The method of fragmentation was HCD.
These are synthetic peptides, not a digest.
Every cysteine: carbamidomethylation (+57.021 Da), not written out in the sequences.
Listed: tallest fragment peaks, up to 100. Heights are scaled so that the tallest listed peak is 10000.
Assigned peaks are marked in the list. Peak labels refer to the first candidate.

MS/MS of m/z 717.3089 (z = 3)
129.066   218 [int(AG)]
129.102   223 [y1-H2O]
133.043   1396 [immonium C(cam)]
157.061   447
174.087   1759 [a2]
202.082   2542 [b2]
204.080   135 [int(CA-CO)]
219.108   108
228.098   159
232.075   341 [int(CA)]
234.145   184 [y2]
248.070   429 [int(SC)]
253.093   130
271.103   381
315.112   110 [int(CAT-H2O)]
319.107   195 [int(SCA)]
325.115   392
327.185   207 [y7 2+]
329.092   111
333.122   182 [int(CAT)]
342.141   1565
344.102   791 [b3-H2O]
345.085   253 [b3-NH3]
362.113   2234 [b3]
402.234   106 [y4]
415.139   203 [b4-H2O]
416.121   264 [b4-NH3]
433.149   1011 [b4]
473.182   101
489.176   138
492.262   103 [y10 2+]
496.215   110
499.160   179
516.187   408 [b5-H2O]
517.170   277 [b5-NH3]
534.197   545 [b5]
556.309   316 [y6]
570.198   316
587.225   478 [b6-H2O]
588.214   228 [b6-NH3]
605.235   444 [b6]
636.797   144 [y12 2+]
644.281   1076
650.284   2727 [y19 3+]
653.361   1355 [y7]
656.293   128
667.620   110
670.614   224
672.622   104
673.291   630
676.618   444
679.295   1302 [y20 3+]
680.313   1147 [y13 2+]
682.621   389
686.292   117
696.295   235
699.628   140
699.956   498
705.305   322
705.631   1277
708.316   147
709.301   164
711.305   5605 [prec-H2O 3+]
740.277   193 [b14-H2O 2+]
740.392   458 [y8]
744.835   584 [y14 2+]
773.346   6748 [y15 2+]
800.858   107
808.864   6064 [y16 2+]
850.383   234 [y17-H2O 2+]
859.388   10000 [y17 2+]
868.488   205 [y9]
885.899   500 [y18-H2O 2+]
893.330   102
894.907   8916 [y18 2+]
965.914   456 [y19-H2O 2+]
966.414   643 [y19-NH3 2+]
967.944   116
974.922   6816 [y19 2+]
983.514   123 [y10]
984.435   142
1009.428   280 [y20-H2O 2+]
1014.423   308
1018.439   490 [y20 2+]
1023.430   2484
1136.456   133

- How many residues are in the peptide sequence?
  21 residues.

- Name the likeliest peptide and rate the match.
  NSCATAGESCEDKSPPGPASK, secure, 99%